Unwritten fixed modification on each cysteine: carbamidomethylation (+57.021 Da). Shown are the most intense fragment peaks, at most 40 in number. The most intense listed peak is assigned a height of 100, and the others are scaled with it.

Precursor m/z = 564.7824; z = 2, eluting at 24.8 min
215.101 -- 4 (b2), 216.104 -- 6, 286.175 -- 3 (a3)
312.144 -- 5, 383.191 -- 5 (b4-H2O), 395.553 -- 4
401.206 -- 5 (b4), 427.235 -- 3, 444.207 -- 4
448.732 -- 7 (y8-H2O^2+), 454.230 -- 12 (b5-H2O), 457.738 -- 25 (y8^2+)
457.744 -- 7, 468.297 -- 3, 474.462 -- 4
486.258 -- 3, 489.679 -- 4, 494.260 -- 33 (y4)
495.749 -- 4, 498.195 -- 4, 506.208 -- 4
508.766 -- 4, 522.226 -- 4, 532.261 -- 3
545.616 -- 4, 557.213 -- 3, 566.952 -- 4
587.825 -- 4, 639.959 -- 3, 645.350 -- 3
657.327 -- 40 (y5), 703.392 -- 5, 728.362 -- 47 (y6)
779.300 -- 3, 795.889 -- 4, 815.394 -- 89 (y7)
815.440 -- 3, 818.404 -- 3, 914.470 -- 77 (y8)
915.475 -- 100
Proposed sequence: DVVSAYPSYK
How sure: 99%
Monoisotopic mass: 1127.5499 Da
Species: Caulobacter vibrioides
Neutral mass: 1127.550 Da
Order not fixed by the main ion series: D1-V2, P7-K10

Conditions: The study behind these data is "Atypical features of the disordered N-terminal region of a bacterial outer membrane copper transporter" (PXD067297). The sample material stems from Caulobacter vibrioides NA1000. Sample details: strain: NA1000; medium: PYE. Proteins were proteolysed with trypsin. Instrument for these spectra: timsTOF Pro.